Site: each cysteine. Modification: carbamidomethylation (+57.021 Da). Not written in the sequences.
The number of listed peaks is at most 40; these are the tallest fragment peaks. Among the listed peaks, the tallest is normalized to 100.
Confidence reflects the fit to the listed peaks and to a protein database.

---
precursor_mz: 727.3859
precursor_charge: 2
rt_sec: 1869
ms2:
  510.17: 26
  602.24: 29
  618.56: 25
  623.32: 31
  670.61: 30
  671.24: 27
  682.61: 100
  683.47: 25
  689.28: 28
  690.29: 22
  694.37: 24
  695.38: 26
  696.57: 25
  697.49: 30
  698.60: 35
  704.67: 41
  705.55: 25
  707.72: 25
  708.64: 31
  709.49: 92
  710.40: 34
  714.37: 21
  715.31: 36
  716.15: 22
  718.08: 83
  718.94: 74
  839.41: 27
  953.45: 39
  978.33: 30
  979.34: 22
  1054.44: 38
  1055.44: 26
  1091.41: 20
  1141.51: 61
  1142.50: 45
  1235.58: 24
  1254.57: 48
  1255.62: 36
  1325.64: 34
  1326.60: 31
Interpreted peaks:
- y4+, 510.17
- y5+ +L, 623.32
- y7+ +SE, 839.41
- y8+ +N, 953.45
- y9+ +T, 1054.44
- y10+ +S, 1141.51
- y11+ +L, 1254.57
- y12+ +A, 1325.64
- p-H2O++, 718.08
- y9+ iso1, 1055.44
- y10+ iso1, 1142.50
- y11+ iso1, 1255.62
- y12+ iso1, 1326.60
Best match: KALSTNSELSTFR (99%)
PTMs: none | Share of listed intensity explained: 36% | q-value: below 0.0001 | Protein match: Collectin-12 (Colec12, Q8K4Q8) | Taxon: Mus musculus | Precursor neutral mass: 1452.757 Da | Residues whose order the peaks leave open: S7-E8, S10-R13

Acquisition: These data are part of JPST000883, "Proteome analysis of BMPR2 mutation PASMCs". The sample under study is from Mus musculus. The sample: material: pulmonary artery smooth muscle cells; genotype: BMPR2 mutant, PERK conditional knockout; treatment: hypoxia. The protein sample was treated with trypsin for digestion. Instrument: Orbitrap Fusion ETD. MS2 resolution: low (0.5 m/z tolerance).